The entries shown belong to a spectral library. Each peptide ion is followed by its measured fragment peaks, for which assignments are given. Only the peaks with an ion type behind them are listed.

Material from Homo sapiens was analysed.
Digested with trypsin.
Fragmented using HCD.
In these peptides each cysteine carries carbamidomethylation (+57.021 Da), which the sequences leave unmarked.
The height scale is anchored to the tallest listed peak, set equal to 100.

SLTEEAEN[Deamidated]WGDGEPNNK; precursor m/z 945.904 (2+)
173.128 35 a2
201.087 7 EA internal
201.124 26 b2
231.098 13 TE internal
261.156 9 y2
284.161 13 b3-H2O
330.129 6 EEA internal
360.139 26 TEE internal
413.204 8 b4-H2O
431.214 6 b4
455.223 7 y4-NH3
472.251 100 y4
658.316 25 y6
760.337 8 b7
830.364 58 y8
1016.444 25 y9
1131.467 46 y10
1260.517 11 y11
1261.520 11 y11 13C
1331.552 11 y12
Estimated probability: 99%

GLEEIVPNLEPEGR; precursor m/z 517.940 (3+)
143.119 24 a2
171.113 13 b2
212.104 15 PN internal
229.622 15 y4^2
232.141 18 y2
243.135 8 LE internal
259.093 12 EE internal
300.157 6 b3
325.188 9 PNL internal
354.169 4 LEE-H2O internal
361.184 5 y3
372.178 9 LEE internal
429.200 10 b4
454.232 10 PNLE internal
456.234 15 y8^2
458.237 100 y4
514.287 5 a5
542.284 10 b5
587.281 17 y5
700.366 12 y6
814.410 8 y7
852.449 4 b8
911.461 22 y8
Estimated probability: 99%

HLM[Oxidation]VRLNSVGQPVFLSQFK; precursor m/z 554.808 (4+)
110.071 10 H immonium
120.081 31 F immonium
129.102 12 y1-H2O
169.134 26 PV-CO internal
186.087 4 GQ internal
197.129 7 PV internal
216.098 4 SQ internal
223.156 9 a2
233.165 4 FL-CO internal
251.150 17 b2
261.160 4 FL internal
294.180 9 y2
483.274 9 y8^2
484.259 18 b8^2
509.272 25 y4
533.795 18 b9^2
562.305 23 b10^2
617.825 10 b11-NH3^2
622.357 15 y5
626.335 100 b11^2
769.422 66 y6
965.541 8 y8
Estimated probability: 99%

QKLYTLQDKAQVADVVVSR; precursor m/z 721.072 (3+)
101.071 16 a1
136.076 16 Y immonium
239.150 37 b2-H2O
240.134 32 b2-NH3
353.218 17 b3-NH3
370.244 18 b3
460.288 16 y4
516.284 10 b4-NH3
559.355 23 y5
586.338 14 y11^2
674.383 29 y6
699.886 11 b12-H2O^2
715.068 38 parent-H2O^3
715.400 100 parent-NH3^3
745.420 61 y7
764.429 12 y14^2
814.954 28 y15^2
844.489 36 y8
896.484 34 y16^2
953.026 37 y17^2
953.528 50 y17^2 13C
972.545 25 y9
1043.585 26 y10
Estimated probability: 99%

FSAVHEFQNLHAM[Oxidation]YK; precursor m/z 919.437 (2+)
110.072 100 H immonium
120.081 15 F immonium
129.102 57 y1-H2O
147.113 28 y1
267.109 28 HE internal
288.134 63 b3-H2O
306.145 33 b3
457.210 11 y3
464.251 29 y4-CH4SO
514.278 12 a5
528.249 33 y4
542.270 35 b5
601.306 13 y5-CH4SO
655.816 28 b11^2
665.307 14 y5
671.311 26 b6
685.335 42 y11-CH4SO^2
717.341 30 y11^2
887.444 32 parent-CH4SO^2
1103.562 31 y9-CH4SO
1167.573 17 y9
1173.569 33 b10
1296.614 14 y10
1369.665 28 y11-CH4SO
Estimated probability: 99%